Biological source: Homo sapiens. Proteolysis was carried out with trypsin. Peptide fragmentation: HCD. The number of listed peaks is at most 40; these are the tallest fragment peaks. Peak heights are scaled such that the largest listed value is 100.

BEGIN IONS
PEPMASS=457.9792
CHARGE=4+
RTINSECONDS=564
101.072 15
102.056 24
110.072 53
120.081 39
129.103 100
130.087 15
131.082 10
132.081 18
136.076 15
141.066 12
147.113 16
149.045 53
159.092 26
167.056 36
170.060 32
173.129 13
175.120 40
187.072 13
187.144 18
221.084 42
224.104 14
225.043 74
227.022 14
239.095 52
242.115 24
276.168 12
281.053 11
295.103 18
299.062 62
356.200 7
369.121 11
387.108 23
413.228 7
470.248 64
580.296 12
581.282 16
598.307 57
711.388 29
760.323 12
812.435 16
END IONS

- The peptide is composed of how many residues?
  It contains 17 residues.

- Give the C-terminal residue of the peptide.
  Arginine, i.e. R.

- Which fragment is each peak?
  175.120: y1 +R, 276.168: y2 +T, 413.228: y3 +H, 470.248: y4 +G, 598.307: y5 +Q, 711.388: y6 +L, 356.200: y6²⁺, 812.435: y7 +T, 760.323: b7, 580.296: y5-H2O, 581.282: y5-NH3, 101.072: imm. Q, 102.056: imm. E, 110.072: imm. H, 159.092: imm. W

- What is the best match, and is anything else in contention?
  {"WKDGSGEVGTTLQGHTR": "99%"}

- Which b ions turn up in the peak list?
  b7.

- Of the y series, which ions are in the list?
  y1, y2, y3, y4, y5, y6 and y7.

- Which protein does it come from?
  GATOR2 complex protein WDR59 (WDR59, Q6PJI9), residues 90 to 106.

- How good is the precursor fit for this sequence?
  The calculated value is m/z 457.9789, and the resulting error is +0.7 ppm.